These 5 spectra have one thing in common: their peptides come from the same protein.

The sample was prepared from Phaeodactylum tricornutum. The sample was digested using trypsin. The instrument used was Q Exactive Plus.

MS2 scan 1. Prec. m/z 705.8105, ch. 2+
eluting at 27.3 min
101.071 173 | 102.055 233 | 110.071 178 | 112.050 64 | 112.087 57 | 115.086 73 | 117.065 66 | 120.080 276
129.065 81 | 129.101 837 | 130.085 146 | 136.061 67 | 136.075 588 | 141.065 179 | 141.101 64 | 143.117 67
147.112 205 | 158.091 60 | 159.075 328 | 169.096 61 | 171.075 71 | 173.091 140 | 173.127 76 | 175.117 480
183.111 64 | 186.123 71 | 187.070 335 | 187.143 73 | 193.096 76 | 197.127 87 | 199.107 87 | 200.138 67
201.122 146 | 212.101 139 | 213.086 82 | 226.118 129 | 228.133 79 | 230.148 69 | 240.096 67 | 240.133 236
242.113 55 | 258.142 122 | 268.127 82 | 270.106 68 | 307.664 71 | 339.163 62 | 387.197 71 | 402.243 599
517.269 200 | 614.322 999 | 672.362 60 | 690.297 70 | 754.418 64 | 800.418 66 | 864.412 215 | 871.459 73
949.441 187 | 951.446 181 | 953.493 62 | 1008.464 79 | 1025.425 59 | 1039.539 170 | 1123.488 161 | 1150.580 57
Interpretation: GETDGSSYPN[Deamidated]GGLR
Conf.: almost certain, 99%
Peak assignments: 102.055 is imm. E; 112.087 is imm. R-17; 136.075 is imm. Y; 158.091 is y1-17; 159.075 is a2; 175.117 is y1; 187.070 is b2; 213.086 is PN[Deamidated] internal; 228.133 is GGL internal; 270.106 is b3-18; 402.243 is y4; 517.269 is y5; 614.322 is y6; 864.412 is y8; 951.446 is y9; 1008.464 is y10; 1123.488 is y11

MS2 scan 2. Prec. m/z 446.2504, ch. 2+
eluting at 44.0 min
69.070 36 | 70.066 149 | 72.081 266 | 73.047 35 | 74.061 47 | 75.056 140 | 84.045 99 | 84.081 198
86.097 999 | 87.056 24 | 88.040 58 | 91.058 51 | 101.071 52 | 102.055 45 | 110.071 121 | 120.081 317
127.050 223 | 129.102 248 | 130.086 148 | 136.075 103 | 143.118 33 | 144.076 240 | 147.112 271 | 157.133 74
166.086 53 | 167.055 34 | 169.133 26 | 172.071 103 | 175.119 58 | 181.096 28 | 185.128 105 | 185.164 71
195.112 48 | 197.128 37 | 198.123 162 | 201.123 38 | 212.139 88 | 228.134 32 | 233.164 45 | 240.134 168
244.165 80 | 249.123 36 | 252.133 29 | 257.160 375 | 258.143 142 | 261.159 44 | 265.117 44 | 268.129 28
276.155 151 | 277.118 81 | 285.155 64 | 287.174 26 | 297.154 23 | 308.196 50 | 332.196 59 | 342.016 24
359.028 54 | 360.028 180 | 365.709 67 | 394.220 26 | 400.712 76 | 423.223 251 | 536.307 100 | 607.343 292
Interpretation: [Carbamidomethyl]-NIALFEK
Conf.: highly likely, 85%
Peak assignments: 84.045 is imm. E-18; 84.081 is imm. K-17; 86.097 is imm. L/I; 87.056 is imm. N; 102.055 is imm. E; 120.081 is imm. F; 129.102 is y1-18; 130.086 is y1-17; 144.076 is a1; 147.112 is y1; 157.133 is IA-28 internal; 172.071 is b1; 185.128 is IA internal; 233.164 is LF-28 internal; 249.123 is FE-28 internal; 257.160 is a2; 258.143 is y2-18; 261.159 is LF internal; 268.129 is b2-17; 276.155 is y2; 277.118 is FE internal; 285.155 is b2; 332.196 is ALF internal; 423.223 is y3; 536.307 is y4; 607.343 is y5

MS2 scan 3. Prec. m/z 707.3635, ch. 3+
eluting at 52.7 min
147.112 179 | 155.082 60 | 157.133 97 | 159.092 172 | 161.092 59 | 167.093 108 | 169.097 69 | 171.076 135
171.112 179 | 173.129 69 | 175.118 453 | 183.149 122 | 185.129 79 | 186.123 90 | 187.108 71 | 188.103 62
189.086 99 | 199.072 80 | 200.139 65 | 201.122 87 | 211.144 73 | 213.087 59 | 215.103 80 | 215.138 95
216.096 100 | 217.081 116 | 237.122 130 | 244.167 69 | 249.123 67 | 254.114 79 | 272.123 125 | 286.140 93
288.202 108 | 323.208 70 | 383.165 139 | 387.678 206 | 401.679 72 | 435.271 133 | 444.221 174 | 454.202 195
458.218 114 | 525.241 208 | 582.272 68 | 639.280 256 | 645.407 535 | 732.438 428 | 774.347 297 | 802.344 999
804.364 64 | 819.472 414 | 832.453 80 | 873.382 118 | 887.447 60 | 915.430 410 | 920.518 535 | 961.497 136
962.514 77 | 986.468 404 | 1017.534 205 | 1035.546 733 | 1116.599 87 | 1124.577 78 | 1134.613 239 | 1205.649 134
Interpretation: STH[Carbamidomethyl]AAGGYIAVDTSSPIFLR
Conf.: highly likely, 85%
Peak assignments: 157.133 is IA-28 internal; 161.092 is a2; 171.076 is b2-18; 171.112 is AV internal; 175.118 is y1; 183.149 is PI-28 internal; 185.129 is IA internal; 187.108 is VD-28 internal; 189.086 is b2; 199.072 is DT-18 internal; 211.144 is PI internal; 215.103 is VD internal; 217.081 is DT internal; 254.114 is SSP-18 internal; 272.123 is SSP internal; 286.140 is AVD internal; 288.202 is y2; 323.208 is y5^2; 383.165 is b3; 401.679 is b8^2; 435.271 is y3; 454.202 is b4; 458.218 is b9^2; 525.241 is b5; 639.280 is b7; 645.407 is y5; 732.438 is y6; 774.347 is a8; 802.344 is b8; 819.472 is y7; 915.430 is b9; 920.518 is y8; 986.468 is b10; 1017.534 is y9-18; 1035.546 is y9; 1116.599 is y10-18; 1134.613 is y10; 1205.649 is y11

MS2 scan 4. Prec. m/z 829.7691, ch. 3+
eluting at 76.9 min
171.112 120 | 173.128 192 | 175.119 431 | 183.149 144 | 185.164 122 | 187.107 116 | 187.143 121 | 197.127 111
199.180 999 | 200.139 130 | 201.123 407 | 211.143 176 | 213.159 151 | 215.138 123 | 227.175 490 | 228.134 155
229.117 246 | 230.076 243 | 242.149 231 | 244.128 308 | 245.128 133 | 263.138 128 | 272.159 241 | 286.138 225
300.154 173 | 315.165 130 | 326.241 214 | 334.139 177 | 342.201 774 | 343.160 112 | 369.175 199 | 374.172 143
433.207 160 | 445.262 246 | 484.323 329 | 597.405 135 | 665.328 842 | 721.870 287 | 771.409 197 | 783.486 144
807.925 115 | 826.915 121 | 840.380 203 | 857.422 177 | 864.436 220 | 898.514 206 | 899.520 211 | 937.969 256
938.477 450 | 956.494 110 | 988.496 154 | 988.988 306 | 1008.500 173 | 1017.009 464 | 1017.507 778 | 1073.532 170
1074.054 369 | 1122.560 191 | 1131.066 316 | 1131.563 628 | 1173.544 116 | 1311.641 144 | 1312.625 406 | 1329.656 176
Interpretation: LIDLGTFE[Carbamidomethyl]VIPFEVPAEDRNR
Conf.: highly likely, 90%
Peak assignments: 171.112 is LG internal; 175.119 is y1; 183.149 is IP-28 internal; 185.164 is VI-28 internal; 197.127 is VP internal; 199.180 is a2; 201.123 is ID-28 internal; 211.143 is IP internal; 213.159 is VI internal; 227.175 is b2; 229.117 is ID internal; 245.128 is PF internal; 272.159 is LGT internal; 286.138 is E[Carbamidomethyl]V internal; 334.139 is FE[Carbamidomethyl] internal; 342.201 is b3; 374.172 is PFE internal; 433.207 is FE[Carbamidomethyl]V internal; 445.262 is y3; 665.328 is y11^2; 721.870 is y12^2; 771.409 is y13^2; 857.422 is y7; 864.436 is y14^2; 937.969 is y15^2; 938.477 is y8-18; 956.494 is y8; 988.496 is y16^2; 1008.500 is y17-17^2; 1017.009 is y17^2; 1017.507 is y17^2 13C; 1122.560 is y19-17^2; 1131.066 is y19^2; 1131.563 is y19^2 13C; 1311.641 is y11-18; 1312.625 is y11-17; 1329.656 is y11

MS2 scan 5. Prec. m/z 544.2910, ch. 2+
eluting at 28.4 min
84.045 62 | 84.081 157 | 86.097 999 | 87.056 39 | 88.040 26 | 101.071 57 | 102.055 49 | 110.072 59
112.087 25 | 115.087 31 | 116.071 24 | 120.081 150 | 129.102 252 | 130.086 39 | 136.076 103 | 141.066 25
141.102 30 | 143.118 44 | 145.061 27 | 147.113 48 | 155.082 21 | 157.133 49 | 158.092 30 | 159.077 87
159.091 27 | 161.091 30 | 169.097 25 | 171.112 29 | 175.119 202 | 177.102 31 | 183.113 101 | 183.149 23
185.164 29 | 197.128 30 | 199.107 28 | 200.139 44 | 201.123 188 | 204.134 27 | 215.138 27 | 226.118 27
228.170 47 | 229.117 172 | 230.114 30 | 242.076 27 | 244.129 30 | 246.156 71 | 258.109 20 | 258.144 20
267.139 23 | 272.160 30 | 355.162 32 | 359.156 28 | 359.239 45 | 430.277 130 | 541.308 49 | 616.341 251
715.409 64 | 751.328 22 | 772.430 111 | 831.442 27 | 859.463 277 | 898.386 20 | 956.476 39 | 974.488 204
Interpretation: IDSGVE[Carbamidomethyl]AIAR
Conf.: highly likely, 90%
Peak assignments: 86.097 is imm. L/I; 88.040 is imm. D; 112.087 is imm. R-17; 145.061 is SG internal; 158.092 is y1-17; 175.119 is y1; 201.123 is a2; 226.118 is SGV-18 internal; 229.117 is b2; 230.114 is E[Carbamidomethyl]A-28 internal; 244.129 is SGV internal; 246.156 is y2; 258.109 is E[Carbamidomethyl]A internal; 355.162 is b4-18; 359.156 is DSGV internal; 359.239 is y3; 430.277 is y4; 616.341 is y5; 715.409 is y6; 772.430 is y7; 859.463 is y8; 956.476 is y9-18; 974.488 is y9

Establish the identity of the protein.
GLNA, glutamine synthase (GLNA, B7G6Q6).

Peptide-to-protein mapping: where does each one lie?
GETDGSSYPNGGLR (132-145), STHAAGGYIAVDTSSPIFLR (146-165), LIDLGTFEVIPFEVPAEDRNR (450-470), IDSGVEAIAR (557-566), NIALFEK (572-578).

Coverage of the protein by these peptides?
10% (72 of 716 residues).